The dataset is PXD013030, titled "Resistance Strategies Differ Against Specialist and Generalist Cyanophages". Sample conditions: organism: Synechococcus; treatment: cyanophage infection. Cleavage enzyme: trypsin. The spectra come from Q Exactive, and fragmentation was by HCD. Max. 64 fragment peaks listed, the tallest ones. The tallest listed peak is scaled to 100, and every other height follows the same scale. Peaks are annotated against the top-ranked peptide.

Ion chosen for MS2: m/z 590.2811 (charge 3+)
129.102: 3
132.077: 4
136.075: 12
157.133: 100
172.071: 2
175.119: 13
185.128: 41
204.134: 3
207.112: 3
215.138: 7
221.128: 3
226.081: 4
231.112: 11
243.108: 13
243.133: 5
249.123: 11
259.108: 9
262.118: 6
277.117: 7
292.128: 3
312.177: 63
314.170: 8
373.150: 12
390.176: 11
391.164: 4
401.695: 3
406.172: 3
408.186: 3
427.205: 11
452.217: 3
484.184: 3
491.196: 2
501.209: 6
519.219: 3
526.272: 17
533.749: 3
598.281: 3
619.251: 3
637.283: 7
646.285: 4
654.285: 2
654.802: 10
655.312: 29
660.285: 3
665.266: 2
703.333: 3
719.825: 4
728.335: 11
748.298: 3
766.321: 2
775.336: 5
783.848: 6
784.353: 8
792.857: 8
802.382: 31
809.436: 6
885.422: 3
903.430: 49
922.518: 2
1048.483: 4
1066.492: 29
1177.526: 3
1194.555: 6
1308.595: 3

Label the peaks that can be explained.
mz,ion
175.119,y1 +R
312.177,y2 +H
427.205,y3 +D
526.272,y4 +V
655.312,y5 +E
802.382,y6 +F
401.695,y6²⁺
903.430,y7 +T
452.217,y7²⁺
1066.492,y8 +Y
533.749,y8²⁺
1194.555,y9 +Q
1308.595,y10 +N
654.802,y10²⁺
728.335,y11²⁺ +F
792.857,y12²⁺ +E
185.128,b2 +AL
314.170,b3 +E
703.333,b6 +FNQ
885.422,y7-H2O
1048.483,y8-H2O
1177.526,y9-NH3
646.285,y10-NH3²⁺
719.825,y11-NH3²⁺
783.848,y12-H2O²⁺
157.133,a2
215.138,int. LE-CO
221.128,int. TF-CO
231.112,int. TF-H2O
243.108,int. NQ
243.133,int. LE
249.123,int. TF
259.108,int. EF-H2O
262.118,int. FN
277.117,int. EF
292.128,int. QY
390.176,int. FNQ
406.172,int. NQY
519.219,int. EFNQ
136.075,imm(Y)
784.353,y12-H2O²⁺ iso1

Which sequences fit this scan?
ALEFNQYTFEVDHR
Confidence in the match: 99%

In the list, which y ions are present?
y1, y2, y3, y4, y5, y6, y7, y8, y9, y10, y11 and y12.

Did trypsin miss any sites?
No.